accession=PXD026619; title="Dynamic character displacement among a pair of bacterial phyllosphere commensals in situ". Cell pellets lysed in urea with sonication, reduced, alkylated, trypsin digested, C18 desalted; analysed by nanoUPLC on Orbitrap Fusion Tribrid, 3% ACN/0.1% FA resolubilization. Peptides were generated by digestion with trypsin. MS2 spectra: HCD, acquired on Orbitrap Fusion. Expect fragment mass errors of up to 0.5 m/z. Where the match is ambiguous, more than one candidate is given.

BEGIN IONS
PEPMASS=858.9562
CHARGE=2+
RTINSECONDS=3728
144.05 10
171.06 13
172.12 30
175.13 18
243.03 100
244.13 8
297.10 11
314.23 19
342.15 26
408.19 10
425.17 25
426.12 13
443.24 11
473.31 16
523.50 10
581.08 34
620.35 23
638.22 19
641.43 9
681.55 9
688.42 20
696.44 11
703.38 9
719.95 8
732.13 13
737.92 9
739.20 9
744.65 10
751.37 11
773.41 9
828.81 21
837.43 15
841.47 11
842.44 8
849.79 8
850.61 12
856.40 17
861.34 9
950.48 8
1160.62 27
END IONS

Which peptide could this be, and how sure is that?
(carb)-QAVTNPDNTIFAVKR
Assignment confidence: 90%

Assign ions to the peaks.
243.03 b2 | 581.08 y10++ | 172.12 b1 | 1160.62 y10 | 342.15 b3 | 425.17 b4-H2O | 620.35 y5 | 688.42 y12++ | 314.23 a3 | 175.13 y1 | 473.31 y4 | 443.24 b4 | 751.37 b7-H2O | 144.05 a1 | 737.92 y13++ | 773.41 y14++ | 849.79 parent-H2O++